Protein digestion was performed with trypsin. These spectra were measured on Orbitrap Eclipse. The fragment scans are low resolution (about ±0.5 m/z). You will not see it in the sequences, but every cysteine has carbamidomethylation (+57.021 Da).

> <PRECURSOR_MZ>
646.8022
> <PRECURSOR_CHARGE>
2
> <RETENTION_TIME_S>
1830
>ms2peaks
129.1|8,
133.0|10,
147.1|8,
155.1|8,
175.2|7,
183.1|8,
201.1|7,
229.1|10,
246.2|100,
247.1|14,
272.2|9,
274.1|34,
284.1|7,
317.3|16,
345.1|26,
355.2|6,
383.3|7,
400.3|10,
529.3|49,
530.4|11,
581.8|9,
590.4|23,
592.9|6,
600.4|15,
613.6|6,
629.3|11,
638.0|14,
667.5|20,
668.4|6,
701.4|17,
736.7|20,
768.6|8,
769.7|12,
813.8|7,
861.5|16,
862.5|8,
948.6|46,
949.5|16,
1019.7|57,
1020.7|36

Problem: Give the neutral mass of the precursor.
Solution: With 1.00728 as the proton mass, (m/z − 1.00728) × 2 = 1291.590 Da.

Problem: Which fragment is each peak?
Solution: 147.1 is y1; 317.3 is y3; 529.3 is y5; 600.4 is y6; 701.4 is y7; 861.5 is y8; 948.6 is y9; 1019.7 is y10; 274.1 is b2; 345.1 is b3; 129.1 is y1-H2O; 133.0 is a1; 246.2 is a2; 638.0 is precursor-H2O^2+; 530.4 is y5 isotope; 862.5 is y8 isotope; 949.5 is y9 isotope; 1020.7 is y10 isotope

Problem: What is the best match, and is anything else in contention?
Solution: CLASCTAPDGLK
P(correct): 99%

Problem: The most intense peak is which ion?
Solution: Ion a2 is the peak at m/z 246.2: the first 2 residues (CL), charge 1+, minus CO.

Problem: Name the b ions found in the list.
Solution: b2 and b3.

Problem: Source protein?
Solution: Uncharacterized protein (TGME49_295420, A0A125YIK6), residues 677 to 688.